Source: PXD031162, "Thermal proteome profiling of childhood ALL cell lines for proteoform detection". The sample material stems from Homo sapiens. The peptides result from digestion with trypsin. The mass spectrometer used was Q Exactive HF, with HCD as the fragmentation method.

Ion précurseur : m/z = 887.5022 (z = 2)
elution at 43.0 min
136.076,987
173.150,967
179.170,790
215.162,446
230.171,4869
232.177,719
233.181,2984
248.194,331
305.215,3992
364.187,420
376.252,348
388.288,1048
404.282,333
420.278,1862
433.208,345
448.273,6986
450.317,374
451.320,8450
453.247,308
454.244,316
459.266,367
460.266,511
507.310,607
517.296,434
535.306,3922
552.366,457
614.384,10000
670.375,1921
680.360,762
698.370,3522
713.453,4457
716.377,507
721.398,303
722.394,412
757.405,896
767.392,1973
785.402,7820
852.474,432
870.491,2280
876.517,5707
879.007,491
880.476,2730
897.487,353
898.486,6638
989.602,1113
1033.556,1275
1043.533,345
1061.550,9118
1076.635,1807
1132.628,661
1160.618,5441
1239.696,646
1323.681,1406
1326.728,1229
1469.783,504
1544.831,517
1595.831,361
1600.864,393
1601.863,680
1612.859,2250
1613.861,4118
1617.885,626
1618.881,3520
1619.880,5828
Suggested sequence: [TMTpro]-E[Methyl]SYSIYVYK[TMTpro] [probable]
Chemical formula: C72[13C]14H130N12[15N]4O23; Theoretical neutral mass: 1772.9846 Da; Matched intensity: 73%; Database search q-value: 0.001; Order not fixed by the main ion series: none
Ion assignments: immonium Y = 136.076, intact tag = 305.215, internal YSI = 364.187, a1 = 420.278, b1 = 448.273, y1 = 451.320, a2 = 507.310, b2-H2O = 517.296, b2 = 535.306, y2 = 614.384, a3 = 670.375, b3-H2O = 680.360, b3 = 698.370, y3 = 713.453, a4 = 757.405, b4-H2O = 767.392, b4 = 785.402, a5 = 870.491, y4 = 876.517, b5-H2O = 880.476, b5 = 898.486, y5 = 989.602, a6 = 1033.556, b6-H2O = 1043.533, b6 = 1061.550, y6 = 1076.635, a7 = 1132.628, b7 = 1160.618, y7 = 1239.696, b8 = 1323.681, y8 = 1326.728